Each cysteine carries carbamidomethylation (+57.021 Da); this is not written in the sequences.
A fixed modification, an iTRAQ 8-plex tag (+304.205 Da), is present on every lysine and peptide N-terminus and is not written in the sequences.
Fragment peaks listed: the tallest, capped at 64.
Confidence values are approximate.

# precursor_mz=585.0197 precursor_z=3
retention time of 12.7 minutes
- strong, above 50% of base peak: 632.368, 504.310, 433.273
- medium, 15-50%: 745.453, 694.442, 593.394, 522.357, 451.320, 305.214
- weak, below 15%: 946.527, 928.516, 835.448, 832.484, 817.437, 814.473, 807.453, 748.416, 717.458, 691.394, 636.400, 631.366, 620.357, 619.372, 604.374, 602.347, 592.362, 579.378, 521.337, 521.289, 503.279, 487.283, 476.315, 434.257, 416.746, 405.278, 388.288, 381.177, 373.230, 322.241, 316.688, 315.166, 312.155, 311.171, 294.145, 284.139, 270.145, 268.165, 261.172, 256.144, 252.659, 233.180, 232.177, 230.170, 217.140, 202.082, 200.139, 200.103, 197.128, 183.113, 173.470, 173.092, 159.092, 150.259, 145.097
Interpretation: QAQISNITAAK
Conf.: firm
Elemental formula: C62[13C]14H133N21[15N]2O23 | Calculated mass: 1752.0355 Da | Precursor mass error: +1.0 ppm | Explained intensity: 68% | Backbone bonds with an ion: 10 of 10 | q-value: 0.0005 | Protein match: T-complex protein 1 subunit gamma (CCT3, P39077) | Order not fixed by the main ion series: none
Fragment matches:
451.32	y1 +K
522.36	y2 +A
593.39	y3 +A
694.44	y4 +T
433.27	b1 +Q
504.31	b2 +A
632.37	b3 +Q
745.45	b4 +I
832.48	b5 +S
946.53	b6 +N
487.28	b2-NH3
814.47	b5-H2O
928.52	b6-H2O
405.28	a1
476.32	a2
604.37	a3
717.46	a4
145.10	internal TA-CO
173.09	internal TA
200.10	internal AQ
202.08	internal SN
315.17	internal ISN
305.21	intact tag

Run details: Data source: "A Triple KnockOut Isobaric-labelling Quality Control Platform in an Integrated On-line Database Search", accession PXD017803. The sample is from Saccharomyces cerevisiae. Digestion was done with trypsin. Fragmentation type: HCD.